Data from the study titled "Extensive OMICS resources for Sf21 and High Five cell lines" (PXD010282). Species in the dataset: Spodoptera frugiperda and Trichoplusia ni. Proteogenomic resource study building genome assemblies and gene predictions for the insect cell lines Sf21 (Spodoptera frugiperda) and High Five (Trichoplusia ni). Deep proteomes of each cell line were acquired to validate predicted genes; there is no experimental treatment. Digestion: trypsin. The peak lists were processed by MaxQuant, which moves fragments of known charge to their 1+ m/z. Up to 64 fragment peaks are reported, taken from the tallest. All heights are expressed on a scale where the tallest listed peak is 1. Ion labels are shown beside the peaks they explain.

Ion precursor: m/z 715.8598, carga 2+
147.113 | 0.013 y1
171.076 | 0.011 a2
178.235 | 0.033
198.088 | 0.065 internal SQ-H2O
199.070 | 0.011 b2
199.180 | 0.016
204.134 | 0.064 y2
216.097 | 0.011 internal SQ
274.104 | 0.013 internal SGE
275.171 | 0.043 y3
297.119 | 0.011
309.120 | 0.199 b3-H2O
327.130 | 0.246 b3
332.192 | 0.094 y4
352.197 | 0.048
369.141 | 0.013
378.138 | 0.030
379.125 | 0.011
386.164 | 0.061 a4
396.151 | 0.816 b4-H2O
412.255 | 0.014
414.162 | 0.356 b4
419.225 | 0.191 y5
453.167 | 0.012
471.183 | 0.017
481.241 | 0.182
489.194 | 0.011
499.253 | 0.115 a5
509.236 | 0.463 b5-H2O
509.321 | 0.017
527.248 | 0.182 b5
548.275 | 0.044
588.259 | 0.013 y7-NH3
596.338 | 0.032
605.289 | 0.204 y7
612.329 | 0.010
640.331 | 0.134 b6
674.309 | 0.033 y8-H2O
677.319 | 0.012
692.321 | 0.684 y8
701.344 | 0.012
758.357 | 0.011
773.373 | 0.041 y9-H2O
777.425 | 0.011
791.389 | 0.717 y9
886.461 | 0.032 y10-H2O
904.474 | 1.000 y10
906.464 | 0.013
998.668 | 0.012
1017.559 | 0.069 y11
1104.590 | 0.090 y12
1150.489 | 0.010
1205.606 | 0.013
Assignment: (pyro)-QSQSIIVSGESGAGK
ID confidence: 0.99
Modifications: cyclisation to pyroglutamate on the N-terminus
Mass error: +0.1 ppm
Bonds covered: 12 of 14
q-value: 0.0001
From protein: Myosin heavy chain 95F isoform X1 (LOC113500466, A0A7E5W9C5)
Organism: Trichoplusia ni
Observed mass: 1429.705 Da
Order not shown by the fragments: Q1-S2, G9-E10